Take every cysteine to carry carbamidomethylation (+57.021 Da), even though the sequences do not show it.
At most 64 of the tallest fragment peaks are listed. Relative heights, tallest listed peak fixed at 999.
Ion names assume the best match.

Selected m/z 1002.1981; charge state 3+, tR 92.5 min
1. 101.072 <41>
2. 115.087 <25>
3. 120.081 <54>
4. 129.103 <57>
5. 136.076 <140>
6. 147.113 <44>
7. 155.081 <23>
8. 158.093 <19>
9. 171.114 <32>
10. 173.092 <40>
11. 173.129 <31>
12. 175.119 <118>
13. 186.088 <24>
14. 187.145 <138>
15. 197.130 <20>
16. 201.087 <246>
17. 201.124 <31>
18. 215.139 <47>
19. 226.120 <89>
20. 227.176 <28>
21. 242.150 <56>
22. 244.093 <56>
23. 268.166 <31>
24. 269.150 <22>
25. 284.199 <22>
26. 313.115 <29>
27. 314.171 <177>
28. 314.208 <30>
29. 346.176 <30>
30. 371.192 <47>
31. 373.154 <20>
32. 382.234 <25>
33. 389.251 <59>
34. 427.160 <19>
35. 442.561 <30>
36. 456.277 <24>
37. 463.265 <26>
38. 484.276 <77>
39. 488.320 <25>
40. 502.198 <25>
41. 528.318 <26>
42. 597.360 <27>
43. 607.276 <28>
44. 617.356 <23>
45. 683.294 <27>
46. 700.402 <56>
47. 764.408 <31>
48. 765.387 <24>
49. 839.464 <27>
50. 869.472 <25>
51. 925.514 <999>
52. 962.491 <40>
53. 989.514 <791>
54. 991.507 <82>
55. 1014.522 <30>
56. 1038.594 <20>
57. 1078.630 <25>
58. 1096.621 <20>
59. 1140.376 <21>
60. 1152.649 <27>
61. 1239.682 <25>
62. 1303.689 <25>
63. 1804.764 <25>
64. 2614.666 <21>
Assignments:
- 175.12: y1 +R
- 389.25: y3 +TL
- 488.32: y4 +V
- 617.36: y5 +E
- 764.41: y6 +M(+15.99)
- 989.51: y8 +PQ
- 201.09: b2 +AE
- 314.17: b3 +L
- 484.28: b5 +LG
- 597.36: b6 +L
- 869.47: b9 +GQS
- 158.09: y1-NH3
- 700.40: y6-CH4SO
- 925.51: y8-CH4SO
- 1038.59: y9-CH4SO
- 173.09: a2
- 171.11: int LG
- 173.13: int SL-CO
- 186.09: int GQ
- 187.15: int TL-CO
- 197.13: int TL-H2O
- 201.12: int SL
- 215.14: int TL
- 226.12: int PQ
- 227.18: int LL
- 242.15: int IQ
- 244.09: int QD
- 284.20: int LLG
- 314.21: int SLI
- 373.15: int PQM(+15.99)
- 502.20: int PQM(+15.99)E
- 101.07: Q immonium
- 136.08: Y immonium
Candidates:
- AELLGLGQSLIYSIQDSNIPQM(+15.99)EVTLR	90%
Theoretical neutral mass: 3003.5587 Da
Matched intensity: 79%
Cleavages seen: 11 of 26
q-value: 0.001
Precursor neutral mass: 3003.572 Da

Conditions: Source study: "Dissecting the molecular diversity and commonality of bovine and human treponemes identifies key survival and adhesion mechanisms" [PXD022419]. Conditions of this sample: organism: Treponema sp. T19; material: cell pellet. The proteins were cleaved with trypsin. MS/MS acquired on Q Exactive.